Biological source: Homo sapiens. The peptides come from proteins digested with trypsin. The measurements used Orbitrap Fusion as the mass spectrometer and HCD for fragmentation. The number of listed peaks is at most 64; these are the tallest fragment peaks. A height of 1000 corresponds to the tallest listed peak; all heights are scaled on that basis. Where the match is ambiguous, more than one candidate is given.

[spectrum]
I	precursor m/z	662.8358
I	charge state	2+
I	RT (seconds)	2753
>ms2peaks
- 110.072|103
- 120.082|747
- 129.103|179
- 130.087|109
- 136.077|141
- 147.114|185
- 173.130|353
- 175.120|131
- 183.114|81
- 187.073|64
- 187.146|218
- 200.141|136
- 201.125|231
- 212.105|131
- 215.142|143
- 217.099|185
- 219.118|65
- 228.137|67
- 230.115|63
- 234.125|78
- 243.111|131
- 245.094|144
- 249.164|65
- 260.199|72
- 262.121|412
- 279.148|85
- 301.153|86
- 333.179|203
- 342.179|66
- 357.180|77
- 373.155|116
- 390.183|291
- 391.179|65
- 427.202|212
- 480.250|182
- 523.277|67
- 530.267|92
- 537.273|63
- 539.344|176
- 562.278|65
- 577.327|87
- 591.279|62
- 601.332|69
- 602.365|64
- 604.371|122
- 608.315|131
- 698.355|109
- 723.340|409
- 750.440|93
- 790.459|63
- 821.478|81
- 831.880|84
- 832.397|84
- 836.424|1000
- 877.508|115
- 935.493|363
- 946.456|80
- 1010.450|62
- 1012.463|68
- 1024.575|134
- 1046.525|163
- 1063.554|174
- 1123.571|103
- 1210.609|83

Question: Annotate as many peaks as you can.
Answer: 836.424 y7; 120.082 imm F; 262.121 b2; 723.340 y6; 935.493 y8; 390.183 b3; 333.179 y3; 147.114 y1; 480.250 y4; 129.103 y1-H2O; 1063.554 y9; 1046.525 y9-NH3; 245.094 b2-NH3; 200.141 internal QV-CO; 243.111 internal NQ; 608.315 y5; 373.155 b3-NH3; 130.087 y1-NH3; 234.125 a2; 357.180 internal LDQ; 228.137 internal QV; 523.277 y9-H2O++; 342.179 internal NQV; 187.073 internal GE; 591.279 y5-NH3

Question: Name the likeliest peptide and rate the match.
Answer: FNQVLDQFGEK
Confidence in the match: almost certain

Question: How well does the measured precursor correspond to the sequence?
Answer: With a calculated m/z of 662.8302, the error comes to +8.4 ppm.

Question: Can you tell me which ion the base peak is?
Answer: m/z 836.424, ion y7, the last 7 residues (LDQFGEK), charge 1+.